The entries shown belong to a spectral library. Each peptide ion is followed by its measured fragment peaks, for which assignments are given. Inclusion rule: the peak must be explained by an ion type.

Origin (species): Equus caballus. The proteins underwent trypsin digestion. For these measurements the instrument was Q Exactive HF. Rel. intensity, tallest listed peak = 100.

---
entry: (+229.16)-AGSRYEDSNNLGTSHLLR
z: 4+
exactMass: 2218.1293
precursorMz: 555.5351
msms:
  1209.566: 5  # b9
  896.527: 6  # y8
  783.446: 59  # y7
  766.423: 5  # y7-17
  765.436: 10  # y7-18
  747.357: 7  # b12(2+)
  726.424: 23  # y6
  718.850: 5  # b11(2+)
  662.309: 100  # b10(2+)
  653.796: 16  # b10-17(2+)
  625.377: 28  # y5
  605.288: 92  # b9(2+)
  596.780: 5  # b9-17(2+)
  596.282: 5  # b9-18(2+)
  584.335: 10  # b4-17
  548.267: 26  # b8(2+)
  539.260: 6  # b8-18(2+)
  538.346: 21  # y4
  504.750: 70  # b7(2+)
  447.237: 13  # b6(2+)
  401.287: 35  # y3
  392.226: 4  # y7(2+)
  384.258: 4  # y3-17
  383.221: 4  # y7-18(2+)
  383.166: 7  # internal GTSH
  338.181: 6  # internal SHL
  313.192: 8  # y5(2+)
  301.207: 6  # b1
  301.184: 6  # b4(2+)
  288.202: 12  # y2
  273.212: 5  # a1
  269.676: 17  # y4(2+)
  251.150: 7  # internal HL
  230.170: 31  # tag ion
  225.098: 12  # internal SH
  223.155: 5  # internal HL-28
  175.119: 38  # y1
  158.092: 4  # y1-17
  136.076: 15  # imm Y
  110.071: 75  # imm H
Confidence: 0.99

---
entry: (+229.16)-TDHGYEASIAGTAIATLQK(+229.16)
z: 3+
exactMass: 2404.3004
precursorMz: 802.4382
msms:
  1131.693: 6  # y9
  1090.497: 7  # b8
  1072.486: 6  # b8-18
  1003.465: 6  # b7
  932.430: 6  # b6
  902.586: 12  # y6
  789.502: 26  # y5
  718.465: 23  # y4
  707.842: 13  # b12-18(2+)
  666.326: 5  # b11(2+)
  640.324: 7  # b4
  637.813: 11  # b10(2+)
  617.417: 16  # y3
  593.290: 18  # b9-18(2+)
  583.303: 7  # b3
  545.753: 38  # b8(2+)
  536.748: 64  # b8-18(2+)
  504.334: 29  # y2
  502.237: 28  # b7(2+)
  466.719: 32  # b6(2+)
  446.244: 8  # b2
  402.197: 10  # b5(2+)
  376.275: 60  # y1
  320.666: 14  # b4(2+)
  230.170: 100  # tag ion
  136.076: 15  # imm Y
  110.072: 63  # imm H
Confidence: 0.98

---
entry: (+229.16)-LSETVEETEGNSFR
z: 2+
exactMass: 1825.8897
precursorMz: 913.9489
msms:
  1484.648: 18  # y13
  1397.622: 5  # y12
  1268.575: 11  # y11
  1247.620: 5  # b9
  1167.525: 8  # y10
  1118.573: 5  # b8
  1068.463: 7  # y9
  1017.529: 11  # b7
  939.415: 8  # y8
  904.944: 8  # parent-18(2+)
  888.487: 12  # b6
  810.375: 11  # y7
  759.444: 9  # b5
  660.377: 13  # b4
  580.283: 19  # y5
  559.328: 15  # b3
  531.334: 6  # a3
  430.286: 13  # b2
  343.254: 23  # b1
  322.187: 4  # y2
  315.259: 19  # a1
  305.161: 6  # y2-17
  230.170: 100  # tag ion
  175.119: 54  # y1
  158.092: 7  # y1-17
  120.081: 6  # imm F
  112.087: 5  # imm R-17
Confidence: 0.99

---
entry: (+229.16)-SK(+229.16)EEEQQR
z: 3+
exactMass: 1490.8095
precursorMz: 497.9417
msms:
  818.365: 15  # y6
  689.321: 29  # y5
  595.326: 49  # b6(2+)
  588.314: 18  # y7(2+)
  560.278: 27  # y4
  531.297: 89  # b5(2+)
  491.940: 14  # parent-18(3+)
  466.777: 45  # b4(2+)
  431.235: 35  # y3
  402.253: 45  # b3(2+)
  337.733: 17  # b2(2+)
  286.150: 14  # y2-17
  230.170: 68  # tag ion
  175.119: 100  # y1
  158.092: 16  # y1-17
  112.087: 18  # imm R-17
Confidence: 0.99

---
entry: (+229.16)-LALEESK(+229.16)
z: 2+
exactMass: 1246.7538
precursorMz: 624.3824
msms:
  905.513: 28  # y6
  872.492: 4  # b6
  834.477: 10  # y5
  785.459: 8  # b5
  757.465: 2  # a5
  721.392: 12  # y4
  703.382: 3  # y4-18
  656.417: 11  # b4
  628.422: 2  # a4
  615.377: 4  # parent-18(2+)
  592.350: 14  # y3
  527.375: 12  # b3
  499.380: 2  # a3
  463.307: 17  # y2
  414.291: 22  # b2
  386.296: 3  # a2
  376.275: 25  # y1
  343.254: 31  # b1
  315.259: 18  # a1
  230.170: 100  # tag ion
Confidence: 0.99